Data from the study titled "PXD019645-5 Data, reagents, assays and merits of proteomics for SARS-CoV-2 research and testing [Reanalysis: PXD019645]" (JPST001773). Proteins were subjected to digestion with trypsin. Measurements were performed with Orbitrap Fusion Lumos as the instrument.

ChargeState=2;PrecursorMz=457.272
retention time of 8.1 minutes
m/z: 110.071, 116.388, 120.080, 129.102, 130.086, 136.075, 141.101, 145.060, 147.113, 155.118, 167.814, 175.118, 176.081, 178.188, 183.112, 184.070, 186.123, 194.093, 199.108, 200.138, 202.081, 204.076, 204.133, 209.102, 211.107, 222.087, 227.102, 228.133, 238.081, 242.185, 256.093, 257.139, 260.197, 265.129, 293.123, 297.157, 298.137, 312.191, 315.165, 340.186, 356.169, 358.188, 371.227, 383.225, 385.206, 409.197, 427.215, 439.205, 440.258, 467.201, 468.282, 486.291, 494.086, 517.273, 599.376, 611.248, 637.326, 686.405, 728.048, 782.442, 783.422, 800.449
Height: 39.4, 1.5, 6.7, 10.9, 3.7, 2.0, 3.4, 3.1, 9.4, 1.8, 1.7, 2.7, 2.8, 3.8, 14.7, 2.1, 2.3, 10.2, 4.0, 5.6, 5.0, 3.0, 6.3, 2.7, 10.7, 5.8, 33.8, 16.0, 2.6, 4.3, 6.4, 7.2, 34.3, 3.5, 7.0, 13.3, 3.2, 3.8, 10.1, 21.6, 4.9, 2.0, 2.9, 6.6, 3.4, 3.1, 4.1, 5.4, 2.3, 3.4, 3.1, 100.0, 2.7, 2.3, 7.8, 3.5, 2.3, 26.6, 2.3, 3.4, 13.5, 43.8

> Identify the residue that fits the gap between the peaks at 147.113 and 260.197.
The gap is 113.084, which matches leucine or isoleucine (L/I), residue mass 113.084.

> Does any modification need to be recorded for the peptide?
No modification to report.

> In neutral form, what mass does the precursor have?
First m/z − 1.00728, then × 2: 912.529 Da.

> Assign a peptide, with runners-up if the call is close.
INSLPEIK
Certainty: secure
Other contenders: none

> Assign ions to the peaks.
129.102 → y1-H2O+
130.086 → y1-NH3+
147.113 → y1+
184.070 → internal NS-H2O
199.108 → internal PE-CO
200.138 → a2+
202.081 → internal NS
211.107 → b2-NH3+
227.102 → internal PE
228.133 → b2+
242.185 → y2-H2O+
260.197 → y2+
297.157 → b3-H2O+
298.137 → b3-NH3+
315.165 → b3+
340.186 → internal LPE
371.227 → y3-H2O+
427.215 → internal SLPE
468.282 → y4-H2O+
486.291 → y4+
599.376 → y5+
686.405 → y6+
782.442 → y7-H2O+
783.422 → y7-NH3+
800.449 → y7+

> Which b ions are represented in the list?
b2 and b3.

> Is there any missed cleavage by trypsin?
None.

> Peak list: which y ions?
y1, y2, y4, y5, y6 and y7.